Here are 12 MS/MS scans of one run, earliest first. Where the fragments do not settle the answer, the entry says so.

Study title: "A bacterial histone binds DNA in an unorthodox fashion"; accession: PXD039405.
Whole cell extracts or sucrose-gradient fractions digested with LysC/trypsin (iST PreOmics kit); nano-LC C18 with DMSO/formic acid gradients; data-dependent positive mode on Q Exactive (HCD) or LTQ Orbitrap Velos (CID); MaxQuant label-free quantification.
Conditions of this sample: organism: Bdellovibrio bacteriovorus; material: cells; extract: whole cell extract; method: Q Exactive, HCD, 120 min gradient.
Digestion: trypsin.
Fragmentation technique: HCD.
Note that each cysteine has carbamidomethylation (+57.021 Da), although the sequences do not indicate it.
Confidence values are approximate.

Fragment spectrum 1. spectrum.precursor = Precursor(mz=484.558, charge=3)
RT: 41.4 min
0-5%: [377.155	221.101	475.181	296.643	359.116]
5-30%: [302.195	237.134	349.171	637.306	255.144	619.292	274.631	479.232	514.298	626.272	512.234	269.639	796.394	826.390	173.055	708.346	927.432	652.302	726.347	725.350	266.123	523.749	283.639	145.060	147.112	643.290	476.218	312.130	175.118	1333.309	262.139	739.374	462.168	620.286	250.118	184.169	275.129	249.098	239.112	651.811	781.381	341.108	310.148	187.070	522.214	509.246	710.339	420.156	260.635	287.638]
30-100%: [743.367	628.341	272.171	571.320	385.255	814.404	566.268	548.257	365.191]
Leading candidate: MQQHTSINYSDK (90%)
Source protein: Guanylate cyclase (B9G79_01920, A0A1Z3N4L6)
Residues: 1-12
Precursor neutral mass: 1450.652 Da
What each peak is: 147.112 (y(1)), 262.139 (y(2)), 349.171 (y(3)), 512.234 (y(4)), 523.749 (y(9)-H2O^2), 626.272 (b(5)), 651.811 (y(11)-H2O^2), 652.302 (y(11)-NH3^2), 739.374 (y(6)), 826.390 (b(7)), 927.432 (y(8))

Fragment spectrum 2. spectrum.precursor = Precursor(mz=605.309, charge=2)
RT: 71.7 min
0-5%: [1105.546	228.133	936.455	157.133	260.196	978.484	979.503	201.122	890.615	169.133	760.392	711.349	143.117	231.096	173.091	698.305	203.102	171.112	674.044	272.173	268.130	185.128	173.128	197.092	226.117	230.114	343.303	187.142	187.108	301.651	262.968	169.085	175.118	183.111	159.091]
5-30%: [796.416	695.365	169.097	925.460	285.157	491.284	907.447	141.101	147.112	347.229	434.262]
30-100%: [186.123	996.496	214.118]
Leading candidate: NVAETGFGSSLK (99%)
Source protein: PorV/PorQ family protein (B9G79_03655, A0A1Z3N5H4)
Residues: 268-279
Precursor neutral mass: 1208.603 Da
What each peak is: 143.117 (VA-CO internal), 147.112 (y(1)), 171.112 (VA internal), 173.128 (SL-CO internal), 183.111 (SL-H2O internal), 186.123 (a(2)), 197.092 (b(2)-NH3), 201.122 (SL internal), 203.102 (ET-CO internal), 214.118 (b(2)), 231.096 (ET internal), 260.196 (y(2)), 268.130 (b(3)-NH3), 285.157 (b(3)), 347.229 (y(3)), 434.262 (y(4)), 491.284 (y(5)), 695.365 (y(7)), 796.416 (y(8)), 907.447 (y(9)-H2O), 925.460 (y(9)), 978.484 (y(10)-H2O), 996.496 (y(10))

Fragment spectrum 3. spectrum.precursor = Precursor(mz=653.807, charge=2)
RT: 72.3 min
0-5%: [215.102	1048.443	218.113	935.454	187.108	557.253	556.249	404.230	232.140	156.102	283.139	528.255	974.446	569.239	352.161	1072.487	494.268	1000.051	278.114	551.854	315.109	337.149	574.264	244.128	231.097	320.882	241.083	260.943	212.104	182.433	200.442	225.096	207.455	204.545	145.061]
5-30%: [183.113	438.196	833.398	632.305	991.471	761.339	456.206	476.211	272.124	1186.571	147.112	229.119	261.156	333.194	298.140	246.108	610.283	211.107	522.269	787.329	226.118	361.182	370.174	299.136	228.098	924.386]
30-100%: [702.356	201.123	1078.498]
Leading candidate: EVSGTMPNSAWK (99%)
Precursor neutral mass: 1305.599 Da
What each peak is: 145.061 (SG internal), 147.112 (y(1)), 187.108 (VS internal), 201.123 (a(2)), 211.107 (b(2)-H2O), 212.104 (PN internal), 226.118 (VSG-H2O internal), 228.098 (SGT-H2O internal), 229.119 (b(2)), 244.128 (VSG internal), 246.108 (SGT internal), 298.140 (b(3)-H2O), 299.136 (PNS internal), 333.194 (y(2)), 370.174 (PNSA internal), 404.230 (y(3)), 456.206 (b(5)-H2O), 556.249 (PNSAW internal), 702.356 (y(6)), 833.398 (y(7)), 974.446 (y(9)-NH3), 991.471 (y(9)), 1078.498 (y(10))
Looks chimeric with: EEYNVHPQSIEGVDEGR (3+, m/z 653.30): 232.140 (y(2)), 361.182 (y(3)), 476.211 (y(4)), 761.339 (y(7)), 1186.571 (y(11))

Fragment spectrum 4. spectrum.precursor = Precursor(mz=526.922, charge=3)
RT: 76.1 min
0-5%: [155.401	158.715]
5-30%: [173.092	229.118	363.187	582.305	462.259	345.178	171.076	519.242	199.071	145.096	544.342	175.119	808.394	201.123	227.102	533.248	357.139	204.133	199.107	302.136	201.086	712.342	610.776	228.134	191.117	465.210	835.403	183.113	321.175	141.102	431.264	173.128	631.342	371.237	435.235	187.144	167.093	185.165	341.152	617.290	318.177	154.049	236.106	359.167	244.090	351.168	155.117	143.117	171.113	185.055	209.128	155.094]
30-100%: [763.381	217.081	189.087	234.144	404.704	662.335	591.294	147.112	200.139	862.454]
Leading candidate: SELDNGTVTAEVESK (99%)
Source protein: Major outer membrane protein (Bd0427, Q6MQN4)
Residues: 176-190
Precursor neutral mass: 1577.744 Da
What each peak is: 147.112 (y(1)), 173.092 (y(3)-H2O^2), 173.128 (TV-CO internal), 183.113 (TV-H2O internal), 189.087 (a(2)), 199.071 (b(2)-H2O), 201.086 (AE internal), 201.123 (TV internal), 217.081 (b(2)), 229.118 (LD internal), 234.144 (y(2)), 302.136 (TAE internal), 345.178 (y(3)-H2O), 363.187 (y(3)), 462.259 (y(4)), 591.294 (y(5)), 662.335 (y(6)), 763.381 (y(7)), 862.454 (y(8))

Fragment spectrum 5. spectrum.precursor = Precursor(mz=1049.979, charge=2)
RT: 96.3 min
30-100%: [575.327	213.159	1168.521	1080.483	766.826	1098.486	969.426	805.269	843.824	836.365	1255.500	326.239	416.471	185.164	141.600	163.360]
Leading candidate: VLLEM[Oxidation]AEEAQDEGSFSEAK (60%); anything else (40%)
Precursor neutral mass: 2097.943 Da
What each peak is: 185.164 (a(2)), 213.159 (b(2)), 326.239 (b(3)), 836.365 (y(8)-H2O), 969.426 (y(9)), 1168.521 (y(11))

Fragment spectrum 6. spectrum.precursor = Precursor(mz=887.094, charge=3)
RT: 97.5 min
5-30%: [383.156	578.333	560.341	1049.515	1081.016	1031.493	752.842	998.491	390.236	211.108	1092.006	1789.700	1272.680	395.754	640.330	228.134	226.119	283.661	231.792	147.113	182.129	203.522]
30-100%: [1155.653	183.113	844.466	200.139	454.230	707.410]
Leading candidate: QVDGVTGTM[Oxidation]NQQNDPTLHFGLGSVK (90%)
Source protein: Rhs family protein (rhs, Q6MQX4)
Residues: 489-513
Precursor neutral mass: 2658.260 Da
What each peak is: 147.113 (y(1)), 200.139 (a(2)), 211.108 (b(2)-NH3), 228.134 (b(2)), 383.156 (b(4)-NH3), 390.236 (y(4)), 560.341 (y(6)), 578.333 (y(11)^2), 707.410 (y(7)), 844.466 (y(8)), 1081.016 (y(20)^2), 1155.653 (y(11))

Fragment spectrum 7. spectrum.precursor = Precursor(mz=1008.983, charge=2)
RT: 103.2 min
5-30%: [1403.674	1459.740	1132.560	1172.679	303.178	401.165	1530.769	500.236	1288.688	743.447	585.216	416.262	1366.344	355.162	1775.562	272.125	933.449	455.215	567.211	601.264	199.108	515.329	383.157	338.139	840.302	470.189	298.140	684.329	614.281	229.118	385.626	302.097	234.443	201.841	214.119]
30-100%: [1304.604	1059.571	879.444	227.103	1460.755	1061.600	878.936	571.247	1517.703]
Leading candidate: VGDEVNVGDTVFTLHGDDK (90%)
Source protein: thymidine phosphorylase (pdp, Q6MGR7)
Residues: 389-407
Precursor neutral mass: 2015.951 Da
What each peak is: 272.125 (b(3)), 302.097 (GDE internal), 383.157 (b(4)-H2O), 401.165 (b(4)), 500.236 (b(5)), 571.247 (y(5)), 614.281 (b(6)), 684.329 (y(6)), 1132.560 (y(10)), 1304.604 (y(12)), 1403.674 (y(13)), 1517.703 (y(14))

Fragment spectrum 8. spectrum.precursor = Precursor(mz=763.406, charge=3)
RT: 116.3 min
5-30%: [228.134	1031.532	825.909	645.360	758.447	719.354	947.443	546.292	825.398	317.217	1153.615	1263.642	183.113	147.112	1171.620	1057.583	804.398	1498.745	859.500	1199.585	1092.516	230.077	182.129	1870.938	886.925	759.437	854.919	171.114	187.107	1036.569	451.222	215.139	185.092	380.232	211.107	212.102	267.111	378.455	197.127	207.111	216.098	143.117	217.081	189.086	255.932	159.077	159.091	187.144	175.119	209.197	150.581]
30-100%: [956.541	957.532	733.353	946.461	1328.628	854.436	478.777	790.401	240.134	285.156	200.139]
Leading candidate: GTVSSEQTTILNTPTLVNDGIK (90%)
Source protein: CUB domain-containing protein (Bd1137, Q6MNU6)
Residues: 1186-1207
Precursor neutral mass: 2287.196 Da
What each peak is: 147.112 (y(1)), 159.077 (b(2)), 240.134 (b(3)-H2O), 317.217 (y(3)), 478.777 (y(9)^2), 546.292 (y(5)), 645.360 (y(6)), 758.447 (y(7)), 859.500 (y(8)), 956.541 (y(9)), 1057.583 (y(10)), 1153.615 (y(11)-H2O), 1171.620 (y(11))

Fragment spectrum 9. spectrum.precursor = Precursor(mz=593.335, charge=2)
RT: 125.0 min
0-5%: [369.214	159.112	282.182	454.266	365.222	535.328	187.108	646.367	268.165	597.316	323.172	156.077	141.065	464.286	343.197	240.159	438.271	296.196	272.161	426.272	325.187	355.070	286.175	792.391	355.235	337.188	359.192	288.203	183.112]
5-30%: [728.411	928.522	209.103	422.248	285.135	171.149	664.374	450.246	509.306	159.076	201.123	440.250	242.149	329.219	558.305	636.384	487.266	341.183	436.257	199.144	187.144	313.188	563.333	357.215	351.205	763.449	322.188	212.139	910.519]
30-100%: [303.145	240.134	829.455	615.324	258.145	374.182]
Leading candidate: ASVVTLGALAHF (99%)
Source protein: Porin (B9G79_16185, A0A1Z3NC22)
Residues: 332-343
Precursor neutral mass: 1184.655 Da
What each peak is: 141.065 (b(2)-H2O), 159.076 (b(2)), 159.112 (SV-CO internal), 171.149 (VV-CO internal), 183.112 (VT-H2O internal), 187.108 (SV internal), 199.144 (VV internal), 201.123 (VT internal), 209.103 (AH internal), 240.134 (b(3)-H2O), 242.149 (LGA internal), 258.145 (b(3)), 268.165 (SVV-H2O internal), 272.161 (TLG internal), 285.135 (y(2)-H2O), 286.175 (SVV internal), 303.145 (y(2)), 313.188 (GALA internal), 322.188 (LAH internal), 329.219 (a(4)), 343.197 (TLGA internal), 355.235 (LGAL internal), 357.215 (b(4)), 374.182 (y(3)), 440.250 (b(5)-H2O), 487.266 (y(4)), 558.305 (y(5)), 615.324 (y(6)), 728.411 (y(7)), 829.455 (y(8)), 910.519 (y(9)-H2O), 928.522 (y(9))

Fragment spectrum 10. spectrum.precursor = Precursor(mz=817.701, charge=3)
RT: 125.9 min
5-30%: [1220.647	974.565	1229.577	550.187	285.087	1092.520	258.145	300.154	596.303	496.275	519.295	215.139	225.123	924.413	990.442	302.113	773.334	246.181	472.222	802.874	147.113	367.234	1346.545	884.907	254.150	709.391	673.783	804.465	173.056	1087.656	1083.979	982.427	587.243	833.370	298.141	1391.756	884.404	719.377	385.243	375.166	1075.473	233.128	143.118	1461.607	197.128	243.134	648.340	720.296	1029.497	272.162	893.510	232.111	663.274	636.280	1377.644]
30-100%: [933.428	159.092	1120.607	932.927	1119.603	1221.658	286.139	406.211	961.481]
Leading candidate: DGLWDPYNNFHMGNAAEICVK (99%)
Precursor neutral mass: 2450.081 Da
What each peak is: 147.113 (y(1)), 159.092 (W immonium), 173.056 (b(2)), 246.181 (y(2)), 258.145 (a(3)), 286.139 (b(3)), 375.166 (PYN internal), 406.211 (y(3)), 472.222 (b(4)), 519.295 (y(4)), 587.243 (b(5)), 636.280 (PYNNF internal), 648.340 (y(5)), 719.377 (y(6)), 773.334 (PYNNFH internal), 802.874 (y(14)^2), 884.404 (y(15)^2), 884.907 (y(15)^2 iso1), 924.413 (y(16)-NH3^2), 932.927 (y(16)^2), 933.428 (y(16)^2 iso1), 961.481 (y(9)), 990.442 (y(17)^2), 1092.520 (y(10)), 1229.577 (y(11))

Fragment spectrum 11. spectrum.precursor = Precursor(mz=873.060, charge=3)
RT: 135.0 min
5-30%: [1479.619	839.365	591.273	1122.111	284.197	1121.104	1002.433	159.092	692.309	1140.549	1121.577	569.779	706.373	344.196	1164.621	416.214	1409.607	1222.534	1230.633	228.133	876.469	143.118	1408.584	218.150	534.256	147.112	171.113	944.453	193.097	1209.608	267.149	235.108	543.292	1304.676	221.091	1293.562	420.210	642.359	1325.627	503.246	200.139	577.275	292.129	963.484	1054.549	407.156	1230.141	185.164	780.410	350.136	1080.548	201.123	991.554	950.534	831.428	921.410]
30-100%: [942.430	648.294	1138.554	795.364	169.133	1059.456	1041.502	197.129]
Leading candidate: KDWFDFYGYADAPVFFGGNSDAK (99%)
Source protein: Nucleoside-specific channel-forming protein Tsx (tsx, P0A928)
Residues: 67-89
Precursor neutral mass: 2616.158 Da
What each peak is: 147.112 (y(1)), 159.092 (W immonium), 169.133 (PV-CO internal), 193.097 (YG-CO internal), 197.129 (PV internal), 200.139 (y(2)-H2O), 201.123 (y(2)-NH3), 218.150 (y(2)), 221.091 (YG internal), 235.108 (YA internal), 292.129 (GYA internal), 344.196 (PVF internal), 350.136 (YAD internal), 407.156 (GYAD internal), 420.210 (y(4)), 534.256 (y(5)), 569.779 (y(11)^2), 577.275 (b(4)), 591.273 (y(6)), 648.294 (y(7)), 692.309 (b(5)), 795.364 (y(8)), 839.365 (b(6)), 942.430 (y(9)), 1002.433 (b(7)), 1041.502 (y(10)), 1059.456 (b(8)), 1138.554 (y(11)), 1222.534 (b(9)), 1293.562 (b(10)), 1408.584 (b(11)), 1479.619 (b(12))

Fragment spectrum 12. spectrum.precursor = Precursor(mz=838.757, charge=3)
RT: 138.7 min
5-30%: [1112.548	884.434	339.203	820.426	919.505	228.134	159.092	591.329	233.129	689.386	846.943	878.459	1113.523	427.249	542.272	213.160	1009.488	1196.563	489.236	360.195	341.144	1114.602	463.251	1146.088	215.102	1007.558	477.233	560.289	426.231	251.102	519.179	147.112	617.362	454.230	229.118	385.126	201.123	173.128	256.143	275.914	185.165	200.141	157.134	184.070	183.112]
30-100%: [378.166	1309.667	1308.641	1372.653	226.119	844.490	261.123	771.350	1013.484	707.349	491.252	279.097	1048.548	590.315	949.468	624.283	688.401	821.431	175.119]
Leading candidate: YDVIVVDPQLPYVELFNSTM[Oxidation]R (99%)
Source protein: Uncharacterized protein (B9G79_01720, A0A1Z3N4H1)
Residues: 91-111
Precursor neutral mass: 2513.249 Da
What each peak is: 175.119 (y(1)), 251.102 (a(2)), 279.097 (b(2)), 339.203 (PQL internal), 341.144 (DPQ internal), 360.195 (PYV internal), 378.166 (b(3)), 454.230 (DPQL internal), 489.236 (PYVE internal), 491.252 (b(4)), 590.315 (b(5)), 624.283 (y(5)), 689.386 (b(6)), 707.349 (y(6)-CH4SO), 771.350 (y(6)), 884.434 (y(7)), 1013.484 (y(8)), 1048.548 (y(9)-CH4SO), 1112.548 (y(9)), 1372.653 (y(11))